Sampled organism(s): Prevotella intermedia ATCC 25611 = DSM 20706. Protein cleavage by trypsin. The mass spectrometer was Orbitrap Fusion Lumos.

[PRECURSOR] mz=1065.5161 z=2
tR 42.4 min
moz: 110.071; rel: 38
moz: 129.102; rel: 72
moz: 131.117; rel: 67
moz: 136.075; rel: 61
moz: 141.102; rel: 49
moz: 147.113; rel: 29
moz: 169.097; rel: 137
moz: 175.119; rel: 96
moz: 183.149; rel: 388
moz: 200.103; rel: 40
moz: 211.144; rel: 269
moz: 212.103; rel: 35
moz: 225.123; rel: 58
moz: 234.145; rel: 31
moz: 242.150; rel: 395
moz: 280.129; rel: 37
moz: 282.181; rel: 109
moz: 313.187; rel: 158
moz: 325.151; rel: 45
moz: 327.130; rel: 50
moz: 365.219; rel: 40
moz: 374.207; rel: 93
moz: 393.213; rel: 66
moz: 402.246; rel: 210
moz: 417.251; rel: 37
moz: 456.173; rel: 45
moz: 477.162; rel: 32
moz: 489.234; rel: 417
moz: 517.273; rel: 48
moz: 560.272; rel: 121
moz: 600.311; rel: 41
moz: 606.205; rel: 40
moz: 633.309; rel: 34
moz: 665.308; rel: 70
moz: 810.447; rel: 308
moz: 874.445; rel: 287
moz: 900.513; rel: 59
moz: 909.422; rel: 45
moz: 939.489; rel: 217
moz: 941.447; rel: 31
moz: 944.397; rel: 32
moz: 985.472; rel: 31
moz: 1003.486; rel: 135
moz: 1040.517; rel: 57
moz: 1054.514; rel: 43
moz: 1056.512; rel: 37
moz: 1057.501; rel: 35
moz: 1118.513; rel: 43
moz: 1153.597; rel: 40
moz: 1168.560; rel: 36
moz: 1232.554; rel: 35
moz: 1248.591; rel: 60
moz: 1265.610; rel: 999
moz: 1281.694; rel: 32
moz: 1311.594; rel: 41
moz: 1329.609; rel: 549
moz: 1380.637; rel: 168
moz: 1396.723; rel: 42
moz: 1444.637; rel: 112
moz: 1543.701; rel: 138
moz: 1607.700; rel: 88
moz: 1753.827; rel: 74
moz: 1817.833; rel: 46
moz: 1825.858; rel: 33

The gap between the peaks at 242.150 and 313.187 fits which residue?
Difference 71.037, in line with alanine (A) (residue mass 71.037).

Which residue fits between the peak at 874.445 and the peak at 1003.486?
They sit 129.041 apart, and that matches glutamate (E) (residue mass 129.043).

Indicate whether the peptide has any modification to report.
The answer is yes: oxidation on M14.

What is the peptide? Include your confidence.
IQAPIYDPNDEPLM[Oxidation]DNIR
Posterior probability: 0.95

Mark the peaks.
1265.61 (y11-CH4SO) | 1329.61 (y11) | 489.23 (PIYD internal) | 242.15 (b2) | 810.45 (y7-CH4SO) | 874.45 (y7) | 939.49 (y8-CH4SO) | 402.25 (y3) | 1380.64 (y12-CH4SO) | 313.19 (b3) | 1543.70 (y13-CH4SO) | 1003.49 (y8) | 1444.64 (y12) | 282.18 (API internal) | 175.12 (y1) | 374.21 (PIY internal) | 1607.70 (y13) | 1753.83 (y15-CH4SO) | 665.31 (y11 2+) | 393.21 (b4-NH3) | 136.08 (immonium Y) | 225.12 (b2-NH3) | 327.13 (DPN internal) | 517.27 (y4) | 1817.83 (y15) | 456.17 (PNDE internal) | 909.42 (y15 2+) | 1054.51 (y9-CH4SO) | 1118.51 (y9) | 1311.59 (y11-H2O) | 600.31 (y5-CH4SO) | 1056.51 (parent-H2O 2+) | 1168.56 (y10-CH4SO) | 1232.55 (y10) | 633.31 (y11-CH4SO 2+) | 985.47 (y8-H2O)

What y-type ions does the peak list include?
y1, y3, y4, y7, y8, y9, y10, y11, y12, y13 and y15.

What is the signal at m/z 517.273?
m/z 517.273, ion y4, the last 4 residues (DNIR), charge 1+.

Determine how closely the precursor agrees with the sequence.
m/z (calc) = 1065.5122; error = +3.6 ppm.

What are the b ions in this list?
b2 and b3.